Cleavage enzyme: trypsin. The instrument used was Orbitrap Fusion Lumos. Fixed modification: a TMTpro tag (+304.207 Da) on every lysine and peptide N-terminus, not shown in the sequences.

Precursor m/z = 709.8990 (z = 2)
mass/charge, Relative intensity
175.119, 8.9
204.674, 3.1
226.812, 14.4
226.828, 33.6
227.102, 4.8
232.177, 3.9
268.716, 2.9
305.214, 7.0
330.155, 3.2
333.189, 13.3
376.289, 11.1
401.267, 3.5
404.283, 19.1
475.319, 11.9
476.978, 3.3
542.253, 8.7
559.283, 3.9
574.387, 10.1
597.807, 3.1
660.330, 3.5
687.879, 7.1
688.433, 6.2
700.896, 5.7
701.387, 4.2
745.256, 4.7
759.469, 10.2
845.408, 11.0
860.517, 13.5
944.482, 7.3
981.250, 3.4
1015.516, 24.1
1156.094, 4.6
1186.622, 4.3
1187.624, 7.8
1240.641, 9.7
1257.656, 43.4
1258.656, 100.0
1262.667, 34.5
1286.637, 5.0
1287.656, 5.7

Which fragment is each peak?
175.119 → y_1
333.189 → y_3
559.283 → y_5
660.330 → y_6
845.408 → y_8
944.482 → y_9
1015.516 → y_10
404.283 → b_1
475.319 → b_2
574.387 → b_3
688.433 → b_4
759.469 → b_5
860.517 → b_6
542.253 → y_5-NH3
376.289 → a_1
700.896 → precursor-H2O++
701.387 → precursor-NH3++
305.214 → cleaved tag

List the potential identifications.
VAVNATPESAR, 0.99

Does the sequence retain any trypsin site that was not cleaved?
None were missed.

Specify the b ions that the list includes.
b1, b2, b3, b4, b5 and b6.